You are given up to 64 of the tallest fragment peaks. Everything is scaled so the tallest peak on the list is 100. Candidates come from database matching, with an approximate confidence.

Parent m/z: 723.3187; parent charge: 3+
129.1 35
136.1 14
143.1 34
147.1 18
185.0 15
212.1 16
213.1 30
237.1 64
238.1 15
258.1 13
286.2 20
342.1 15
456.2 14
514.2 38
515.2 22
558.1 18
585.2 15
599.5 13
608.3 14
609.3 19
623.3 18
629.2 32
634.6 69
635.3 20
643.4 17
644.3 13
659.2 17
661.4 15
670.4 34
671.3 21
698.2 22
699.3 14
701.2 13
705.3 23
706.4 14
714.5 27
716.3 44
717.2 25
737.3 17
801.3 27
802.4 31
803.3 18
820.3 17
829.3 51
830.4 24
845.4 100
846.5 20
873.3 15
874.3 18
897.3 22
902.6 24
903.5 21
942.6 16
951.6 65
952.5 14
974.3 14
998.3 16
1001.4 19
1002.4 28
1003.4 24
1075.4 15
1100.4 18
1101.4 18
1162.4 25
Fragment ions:
147.1: y1
623.3: y5
737.3: y6
897.3: y7
998.3: y8
670.4: y11++
974.3: y17++
558.1: b4
659.2: b5
829.3: b7
129.1: y1-H2O
698.2: b6-H2O
1002.4: b17-H2O++
716.3: b6 or b12++
136.1: imm(Y)
Match: [Carbamidomethyl]-YAHETGIPDETC[Carbamidomethyl]NNYQAK
Confidence in the match: weak, 45%
Next best: YAH[Carbamidomethyl]ETGIPDETC[Carbamidomethyl]NNYQAK [very weak, 30%]; YAHE[Carbamidomethyl]TGIPDETC[Carbamidomethyl]NNYQAK [very weak, 10%]
Protein match: cathepsin X (A0A913X340)
Protein positions: 136-153
Species: Exaiptasia diaphana
Neutral mass: 2166.934 Da

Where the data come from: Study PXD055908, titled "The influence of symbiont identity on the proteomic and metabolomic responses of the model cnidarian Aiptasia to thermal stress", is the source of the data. The sample is from Exaiptasia diaphana. Conditions of this sample: material: host tissue fraction (symbionts removed). Proteins were digested with trypsin. The measurements used Orbitrap Fusion Lumos as the mass spectrometer and HCD for fragmentation. Fragments were measured at unit resolution, so match them within 0.5 m/z.